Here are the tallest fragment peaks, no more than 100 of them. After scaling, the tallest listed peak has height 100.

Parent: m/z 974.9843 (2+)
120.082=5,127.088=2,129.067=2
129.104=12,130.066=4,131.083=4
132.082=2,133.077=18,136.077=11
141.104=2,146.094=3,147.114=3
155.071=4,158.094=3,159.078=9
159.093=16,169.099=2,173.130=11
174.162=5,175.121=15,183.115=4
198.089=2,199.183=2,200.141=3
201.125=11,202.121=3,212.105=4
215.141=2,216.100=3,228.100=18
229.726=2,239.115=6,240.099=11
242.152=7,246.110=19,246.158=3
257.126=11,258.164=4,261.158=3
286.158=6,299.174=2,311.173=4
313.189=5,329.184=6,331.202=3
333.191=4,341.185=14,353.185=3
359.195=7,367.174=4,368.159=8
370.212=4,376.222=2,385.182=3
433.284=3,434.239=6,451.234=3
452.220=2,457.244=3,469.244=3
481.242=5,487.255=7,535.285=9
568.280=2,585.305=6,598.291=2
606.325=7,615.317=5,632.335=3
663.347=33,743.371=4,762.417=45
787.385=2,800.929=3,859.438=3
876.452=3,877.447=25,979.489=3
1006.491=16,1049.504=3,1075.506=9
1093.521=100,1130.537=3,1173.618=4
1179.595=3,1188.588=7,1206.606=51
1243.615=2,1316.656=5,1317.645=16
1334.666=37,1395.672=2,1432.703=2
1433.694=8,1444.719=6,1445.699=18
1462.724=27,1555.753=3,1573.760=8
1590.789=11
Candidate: SASLQQQISEDVGATTSAR (prob. 99%)
Elemental formula: C78H133N25O33
Mass error: +2.2 ppm
Explained intensity: 73%
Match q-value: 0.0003
Protein: Keratin, type I cytoskeletal 25 (KRT25, Q7Z3Z0)
Residues: 278-296
Observed mass: 1947.954 Da
Order taken from the database: S1-A2
Fragment annotation:
129.067 → internal GA
131.083 → a2
158.094 → y1-NH3
159.078 → b2
173.130 → internal SL-CO
175.121 → y1
183.115 → internal SL-H2O
201.125 → internal SL
228.100 → b3-H2O
242.152 → internal LQ
246.110 → b3
246.158 → y2
257.126 → internal QQ
311.173 → internal SLQ-H2O
329.184 → internal SLQ
331.202 → a4
333.191 → y3
341.185 → b4-H2O
359.195 → b4
370.212 → internal LQQ
434.239 → y4
457.244 → internal SLQQ
469.244 → b5-H2O
487.255 → b5
535.285 → y5
598.291 → b6-NH3
606.325 → y6
615.317 → b6
663.347 → y7
743.371 → b7
762.417 → y8
787.385 → y15-NH3 2+
859.438 → y9-H2O
877.447 → y9
1006.491 → y10
1075.506 → y11-H2O
1093.521 → y11
1188.588 → y12-H2O
1206.606 → y12
1316.656 → y13-H2O
1317.645 → y13-NH3
1334.666 → y13
1444.719 → y14-H2O
1445.699 → y14-NH3
1462.724 → y14
1573.760 → y15-NH3
1590.789 → y15

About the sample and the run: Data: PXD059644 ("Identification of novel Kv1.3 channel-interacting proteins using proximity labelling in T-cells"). The sample comes from Homo sapiens. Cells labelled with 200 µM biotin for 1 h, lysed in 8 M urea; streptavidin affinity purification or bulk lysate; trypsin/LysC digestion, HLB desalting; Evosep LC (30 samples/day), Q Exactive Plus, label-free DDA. The sample: strain: Jurkat clone E6-1; material: cells; medium: RPMI-1640 with 10% FBS. Digestion protease: trypsin. Peaks come from MaxQuant's processed lists, in which most multiply charged fragments are given as 1+.